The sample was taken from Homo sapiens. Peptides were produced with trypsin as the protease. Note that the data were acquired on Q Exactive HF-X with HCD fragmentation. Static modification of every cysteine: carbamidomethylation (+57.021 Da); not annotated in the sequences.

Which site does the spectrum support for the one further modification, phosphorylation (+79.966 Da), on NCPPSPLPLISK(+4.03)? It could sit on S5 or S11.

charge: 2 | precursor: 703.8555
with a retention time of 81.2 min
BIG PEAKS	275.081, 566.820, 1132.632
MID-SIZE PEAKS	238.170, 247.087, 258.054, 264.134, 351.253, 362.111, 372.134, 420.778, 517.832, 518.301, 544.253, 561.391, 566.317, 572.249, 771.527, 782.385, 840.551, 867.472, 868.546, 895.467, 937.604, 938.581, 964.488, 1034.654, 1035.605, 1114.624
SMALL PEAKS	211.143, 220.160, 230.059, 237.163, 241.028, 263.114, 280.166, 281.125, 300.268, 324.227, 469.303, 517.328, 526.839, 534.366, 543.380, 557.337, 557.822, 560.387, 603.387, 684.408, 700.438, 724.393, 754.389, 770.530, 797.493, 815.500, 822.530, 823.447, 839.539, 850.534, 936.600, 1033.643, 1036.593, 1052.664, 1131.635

Site = S5; peptide = NCPPS(+79.97)PLPLISK(+4.03). y2 at 238.170, y5 at 561.391 and y7 at 771.527 will fit S5 but will not fit S11.

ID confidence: very strong
Identified fragments: 211.143 = int. PL, 220.160 = y2-H2O, 238.170 = y2, 247.087 = a2, 258.054 = b2-NH3, 275.081 = b2, 324.227 = int. LPL, 351.253 = y3, 362.111 = int. PPS(+79.97), 372.134 = b3, 420.778 = y8-H3PO4^2, 469.303 = y9-H3PO4^2, 517.832 = y10-H3PO4^2, 534.366 = int. PLPLI, 543.380 = y5-H2O, 561.391 = y5, 566.820 = y10^2, 572.249 = int. PPS(+79.97)PL, 771.527 = y7, 840.551 = y8-H3PO4, 937.604 = y9-H3PO4, 1034.654 = y10-H3PO4, 1114.624 = y10-H2O, 1132.632 = y10